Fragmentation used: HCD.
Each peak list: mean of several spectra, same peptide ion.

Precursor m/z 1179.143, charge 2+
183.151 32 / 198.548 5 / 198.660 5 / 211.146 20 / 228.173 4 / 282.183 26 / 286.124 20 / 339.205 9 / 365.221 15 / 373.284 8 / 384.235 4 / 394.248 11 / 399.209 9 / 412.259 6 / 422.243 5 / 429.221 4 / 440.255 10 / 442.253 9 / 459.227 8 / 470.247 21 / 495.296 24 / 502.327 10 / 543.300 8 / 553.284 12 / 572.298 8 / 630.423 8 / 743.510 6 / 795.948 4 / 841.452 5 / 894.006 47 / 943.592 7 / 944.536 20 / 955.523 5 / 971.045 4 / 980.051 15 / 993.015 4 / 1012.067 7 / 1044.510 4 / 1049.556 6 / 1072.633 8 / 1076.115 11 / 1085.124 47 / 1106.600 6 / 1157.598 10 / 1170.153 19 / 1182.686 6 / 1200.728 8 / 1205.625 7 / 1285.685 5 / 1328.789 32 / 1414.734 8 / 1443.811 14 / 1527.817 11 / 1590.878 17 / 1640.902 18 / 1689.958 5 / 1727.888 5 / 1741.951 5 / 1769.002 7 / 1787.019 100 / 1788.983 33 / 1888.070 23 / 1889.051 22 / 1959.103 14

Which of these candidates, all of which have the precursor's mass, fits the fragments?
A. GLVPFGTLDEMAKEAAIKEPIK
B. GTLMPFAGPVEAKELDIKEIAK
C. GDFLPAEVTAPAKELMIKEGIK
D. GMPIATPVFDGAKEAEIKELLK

Answer: D (GMPIATPVFDGAKEAEIKELLK). Matched b and y ions per candidate: 4 for A, 0 for B, 1 for C and 26 for D.

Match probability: 99%
Interpreted peaks: 183.151 is PI-CO internal, 211.146 is PI internal, 282.183 is PIA internal, 286.124 is b3, 373.284 is y3, 399.209 is b4, 442.253 is a5, 459.227 is PVFD internal, 470.247 is b5, 502.327 is y4, 553.284 is b6-H2O, 630.423 is y5, 743.510 is y6, 795.948 is y14^2+, 894.006 is y16^2+, 943.592 is y8, 944.536 is y17^2+, 971.045 is y18-H2O^2+, 980.051 is y18^2+, 993.015 is b19^2+, 1049.556 is b20^2+, 1072.633 is y9, 1076.115 is y20-H2O^2+, 1085.124 is y20^2+, 1170.153 is precursor-H2O^2+, 1200.728 is y10, 1285.685 is b13, 1328.789 is y12, 1443.811 is y13, 1590.878 is y14, 1689.958 is y15, 1727.888 is b17, 1769.002 is y16-H2O, 1787.019 is y16, 1888.070 is y17, 1889.051 is y17 isotope, 1959.103 is y18